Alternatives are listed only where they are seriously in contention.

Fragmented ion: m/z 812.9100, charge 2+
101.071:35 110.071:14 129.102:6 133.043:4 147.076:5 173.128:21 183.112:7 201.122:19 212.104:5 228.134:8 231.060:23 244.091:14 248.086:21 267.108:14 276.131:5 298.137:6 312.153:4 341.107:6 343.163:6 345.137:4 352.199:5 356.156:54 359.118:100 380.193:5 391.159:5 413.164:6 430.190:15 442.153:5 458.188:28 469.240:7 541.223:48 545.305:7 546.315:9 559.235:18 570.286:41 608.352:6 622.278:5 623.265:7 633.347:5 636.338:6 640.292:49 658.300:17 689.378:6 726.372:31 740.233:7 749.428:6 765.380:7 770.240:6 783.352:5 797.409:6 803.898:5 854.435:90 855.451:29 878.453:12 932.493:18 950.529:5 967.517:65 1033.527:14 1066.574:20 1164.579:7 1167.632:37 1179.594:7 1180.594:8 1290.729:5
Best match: DDQVTVIGAGVTLHEA
How sure: very high
Alternative assignments: nothing close
Elemental formula: C69H113N19O26; Monoisotopic mass: 1623.8104 Da; Explained intensity: 76%; Bonds covered: 11 of 15; From protein: Transketolase (TKT, P29401); Position in protein: 500-515; Organism: Homo sapiens; Precursor neutral mass: 1623.805 Da; Order not fixed by the main ion series: G10-V11, H14-A16
Identified fragments:
- 101.071: imm Q
- 110.071: imm H
- 173.128: int(VT-CO)
- 183.112: int(VT-H2O)
- 201.122: int(VT)
- 228.134: int(QV)
- 231.060: b2
- 244.091: int(DQ)
- 267.108: int(HE)
- 341.107: b3-H2O
- 343.163: int(DQV)
- 352.199: int(TLH)
- 356.156: y3
- 359.118: b3
- 380.193: int(LHE)
- 430.190: a4
- 458.188: b4
- 469.240: y4
- 541.223: b5-H2O
- 559.235: b5
- 570.286: y5
- 640.292: b6-H2O
- 658.300: b6
- 689.378: y14-NH3++
- 726.372: y7
- 797.409: y8
- 803.898: prec-H2O++
- 854.435: y9
- 967.517: y10
- 1066.574: y11
- 1167.632: y12

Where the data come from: Sample origin: Homo sapiens. Recorded for this sample: material: colorectal tissue, microdissected cells (FFPE); clinical group: normal mucosa. Fragmentation mode: HCD.